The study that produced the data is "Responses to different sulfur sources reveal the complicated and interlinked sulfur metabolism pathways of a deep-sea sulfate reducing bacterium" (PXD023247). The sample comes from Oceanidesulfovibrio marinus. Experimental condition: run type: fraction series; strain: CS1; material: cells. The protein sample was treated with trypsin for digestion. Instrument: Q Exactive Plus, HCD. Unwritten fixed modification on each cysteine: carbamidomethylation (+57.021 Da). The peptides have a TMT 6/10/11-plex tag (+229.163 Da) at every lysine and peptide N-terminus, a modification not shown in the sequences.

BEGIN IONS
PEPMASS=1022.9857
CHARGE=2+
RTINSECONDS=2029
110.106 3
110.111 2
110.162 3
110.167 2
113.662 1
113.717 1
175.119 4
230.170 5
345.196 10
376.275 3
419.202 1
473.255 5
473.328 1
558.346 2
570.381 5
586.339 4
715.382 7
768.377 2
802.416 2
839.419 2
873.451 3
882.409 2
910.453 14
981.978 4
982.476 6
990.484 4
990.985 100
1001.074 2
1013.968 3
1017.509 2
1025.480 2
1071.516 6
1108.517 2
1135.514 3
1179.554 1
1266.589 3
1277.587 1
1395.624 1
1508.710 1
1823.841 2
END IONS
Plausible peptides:
1. DQLESAM(+15.99)DAAGFQNFR (confidence 99%)
Modified residues: oxidation on M7
Formula: C84[13C]4H134N23[15N]O30S
Precursor error: +2.2 ppm
Intensity explained: 81%
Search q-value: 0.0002
Protein match: Methyltransferase (E8L03_11155, A0ABX6NI92)
Residues: 302-317
Residues the ladder does not order: G11-F15
Peak labels: 175.119 is y1+; 768.377 is y6+; 839.419 is y7+; 910.453 is y8+; 1025.480 is y9+; 345.196 is b1+; 473.255 is b2+; 586.339 is b3+; 715.382 is b4+; 802.416 is b5+; 873.451 is b6+; 1135.514 is b8+; 1277.587 is b10+; 419.202 is y3-NH3+; 1108.517 is y10-CH4SO+; 1179.554 is y11-CH4SO+; 1266.589 is y12-CH4SO+; 1395.624 is y13-CH4SO+; 1508.710 is y14-CH4SO+; 1071.516 is b8-CH4SO+; 558.346 is a3+; 990.985 is parent-CH4SO++; 1013.968 is parent-H2O++; 230.170 is whole tag